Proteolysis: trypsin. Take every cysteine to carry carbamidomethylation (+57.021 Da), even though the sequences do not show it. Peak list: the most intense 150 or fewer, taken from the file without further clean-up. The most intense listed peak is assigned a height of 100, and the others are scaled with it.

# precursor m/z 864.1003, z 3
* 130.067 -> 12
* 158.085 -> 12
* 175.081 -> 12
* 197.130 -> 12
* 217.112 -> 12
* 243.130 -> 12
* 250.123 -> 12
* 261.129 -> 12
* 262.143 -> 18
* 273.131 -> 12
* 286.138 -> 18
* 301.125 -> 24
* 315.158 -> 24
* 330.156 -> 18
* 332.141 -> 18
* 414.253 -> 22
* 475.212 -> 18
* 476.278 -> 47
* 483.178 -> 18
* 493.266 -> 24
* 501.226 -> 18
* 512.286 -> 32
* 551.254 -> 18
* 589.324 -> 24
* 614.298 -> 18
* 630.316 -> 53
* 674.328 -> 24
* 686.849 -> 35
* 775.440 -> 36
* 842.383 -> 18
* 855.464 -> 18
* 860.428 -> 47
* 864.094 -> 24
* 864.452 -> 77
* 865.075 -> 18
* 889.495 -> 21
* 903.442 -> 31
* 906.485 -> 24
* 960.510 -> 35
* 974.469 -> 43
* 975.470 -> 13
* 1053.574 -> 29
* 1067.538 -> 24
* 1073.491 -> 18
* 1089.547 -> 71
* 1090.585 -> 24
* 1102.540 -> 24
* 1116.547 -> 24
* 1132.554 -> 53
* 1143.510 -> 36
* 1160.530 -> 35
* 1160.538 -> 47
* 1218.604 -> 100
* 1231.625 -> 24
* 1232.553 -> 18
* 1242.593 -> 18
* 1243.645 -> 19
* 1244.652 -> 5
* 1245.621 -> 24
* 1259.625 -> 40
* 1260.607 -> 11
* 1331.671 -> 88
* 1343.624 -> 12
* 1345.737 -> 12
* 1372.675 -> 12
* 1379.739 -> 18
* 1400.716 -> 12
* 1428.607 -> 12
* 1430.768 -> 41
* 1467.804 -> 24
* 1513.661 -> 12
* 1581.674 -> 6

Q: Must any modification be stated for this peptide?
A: Nope.

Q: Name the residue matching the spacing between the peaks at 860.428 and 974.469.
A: The match is asparagine (N): gap 114.041, residue mass 114.043.

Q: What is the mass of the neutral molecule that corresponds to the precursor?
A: First m/z − 1.00728, then × 3: 2589.279 Da.

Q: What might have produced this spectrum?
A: RKEPSFDNWVIEEANWLTLDK (prob. 99%)

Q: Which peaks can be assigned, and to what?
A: 262.14 y2, 414.25 b3, 476.28 y4, 630.32 b10^2+, 686.85 b11^2+, 775.44 y6, 860.43 b7, 889.50 y7, 960.51 y8, 974.47 b8, 975.47 b8 M+1, 1089.55 y9, 1132.55 a9, 1143.51 b9-17, 1160.54 b9, 1218.60 y10, 1231.63 a10, 1242.59 b10-17, 1259.63 b10, 1331.67 y11, 1372.68 b11, 1430.77 y12